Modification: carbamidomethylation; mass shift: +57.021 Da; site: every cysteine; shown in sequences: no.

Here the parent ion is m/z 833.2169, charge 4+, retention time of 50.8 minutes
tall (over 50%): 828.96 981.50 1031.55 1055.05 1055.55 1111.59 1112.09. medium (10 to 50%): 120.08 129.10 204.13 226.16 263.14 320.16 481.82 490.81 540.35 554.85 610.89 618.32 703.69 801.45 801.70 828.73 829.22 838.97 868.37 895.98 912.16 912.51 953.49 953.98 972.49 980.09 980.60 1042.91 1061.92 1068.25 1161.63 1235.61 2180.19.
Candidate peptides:
1. KPGLVTKNGLVLFGNDGKALTVRNLQFEDGK via the M+1 peak [60%]
Peak assignments:
204.13  y2+
895.98  y16++
981.50  y18++
1055.05  y19++
703.69  y19+++
1111.59  y20++
226.16  b2+
610.89  b12++
129.10  y1-H2O+
801.45  y14-NH3++
972.49  y18-H2O++
120.08  F immonium
1055.55  y19++ isotope
1112.09  y20++ isotope

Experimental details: The biological source of the sample is Homo sapiens. The proteins underwent trypsin digestion. Tandem mass spectra were obtained by HCD.